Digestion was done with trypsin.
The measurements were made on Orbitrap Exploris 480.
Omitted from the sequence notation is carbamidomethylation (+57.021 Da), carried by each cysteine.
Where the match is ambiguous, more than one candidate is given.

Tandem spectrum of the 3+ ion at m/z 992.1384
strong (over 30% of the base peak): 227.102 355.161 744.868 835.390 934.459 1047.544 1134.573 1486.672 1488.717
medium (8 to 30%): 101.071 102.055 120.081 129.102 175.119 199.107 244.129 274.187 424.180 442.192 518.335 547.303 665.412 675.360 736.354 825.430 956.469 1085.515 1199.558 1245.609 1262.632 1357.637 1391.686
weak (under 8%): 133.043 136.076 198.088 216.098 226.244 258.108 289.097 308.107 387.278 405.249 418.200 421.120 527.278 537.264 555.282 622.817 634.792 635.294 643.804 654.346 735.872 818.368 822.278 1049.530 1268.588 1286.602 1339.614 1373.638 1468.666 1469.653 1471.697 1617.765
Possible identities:
1. KYLLFCMENSAEPEQSLVCQCLVR: 0.99
PTMs: only the fixed ones
Chemical formula: C127H204N34O40S4
Theoretical neutral mass: 2973.3857 Da
Error: +2.6 ppm
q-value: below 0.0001
Precursor neutral mass: 2973.393 Da
Order not fixed by the main ion series: K1-L3, F5-C6, C21-L22
Interpreted peaks:
- y1, 175.12
- y2, 274.19
- y4, 547.30
- y5, 675.36
- y6, 835.39
- y6^2, 418.20
- y7, 934.46
- y8, 1047.54
- y9, 1134.57
- y10, 1262.63
- y11, 1391.69
- y12, 1488.72
- y12^2, 744.87
- y13, 1617.77
- b3, 405.25
- b4, 518.34
- b6, 825.43
- b7, 956.47
- b8, 1085.52
- b9, 1199.56
- b10, 1286.60
- b10^2, 643.80
- b11, 1357.64
- b12, 1486.67
- y6-NH3, 818.37
- y10-NH3, 1245.61
- y10-H2O^2, 622.82
- y12-NH3, 1471.70
- y12-H2O^2, 735.87
- y12-NH3^2, 736.35
- b10-H2O, 1268.59
- b10-H2O^2, 634.79
- b11-H2O, 1339.61
- b12-H2O, 1468.67
- b12-NH3, 1469.65
- internal QS-H2O, 198.09
- internal EP-CO, 199.11
- internal QS, 216.10
- internal EP, 227.10
- internal EQ, 258.11
- internal CQ, 289.10
- internal FC, 308.11
- internal PEQ, 355.16
- internal CME, 421.12
- internal PEQS, 442.19
- internal PEQSLV, 654.35
- immonium Q, 101.07
- immonium E, 102.06
- immonium F, 120.08
- immonium C(cam), 133.04
- immonium Y, 136.08
- b10-H2O^2+i, 635.29